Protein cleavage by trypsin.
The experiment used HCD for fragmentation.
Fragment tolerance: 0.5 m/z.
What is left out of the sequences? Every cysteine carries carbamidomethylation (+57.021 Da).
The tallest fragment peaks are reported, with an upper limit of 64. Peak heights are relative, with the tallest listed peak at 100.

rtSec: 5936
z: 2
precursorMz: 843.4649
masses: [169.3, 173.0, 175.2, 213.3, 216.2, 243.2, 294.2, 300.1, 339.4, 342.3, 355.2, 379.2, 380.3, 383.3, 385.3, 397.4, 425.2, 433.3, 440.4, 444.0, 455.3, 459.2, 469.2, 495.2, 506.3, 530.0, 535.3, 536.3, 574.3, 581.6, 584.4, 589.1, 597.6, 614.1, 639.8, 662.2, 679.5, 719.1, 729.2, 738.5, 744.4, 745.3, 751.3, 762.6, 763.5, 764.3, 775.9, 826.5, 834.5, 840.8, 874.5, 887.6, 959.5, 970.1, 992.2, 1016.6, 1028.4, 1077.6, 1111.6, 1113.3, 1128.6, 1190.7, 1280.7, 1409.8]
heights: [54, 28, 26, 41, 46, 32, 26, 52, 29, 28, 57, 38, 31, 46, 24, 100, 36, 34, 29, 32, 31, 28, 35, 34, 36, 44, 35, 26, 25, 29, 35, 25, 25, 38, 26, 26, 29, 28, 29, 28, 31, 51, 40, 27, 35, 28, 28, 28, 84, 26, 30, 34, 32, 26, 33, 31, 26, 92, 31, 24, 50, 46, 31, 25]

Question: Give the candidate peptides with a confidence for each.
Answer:
- LVLAVIQDADAAALM(+15.99)R (0.99)

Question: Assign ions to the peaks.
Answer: 175.2 = y1, 213.3 = b2, 397.4 = b4, 506.3 = y4, 581.6 = a6, 763.5 = y7, 834.5 = y8, 1077.6 = y10, 1190.7 = y11

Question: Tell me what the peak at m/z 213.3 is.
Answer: Ion: b2. m/z: 213.3. Corresponds to the first 2 residues (LV), charge 1+.

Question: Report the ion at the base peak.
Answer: m/z 397.4 is identified as b4, representing the first 4 residues (LVLA), charge 1+.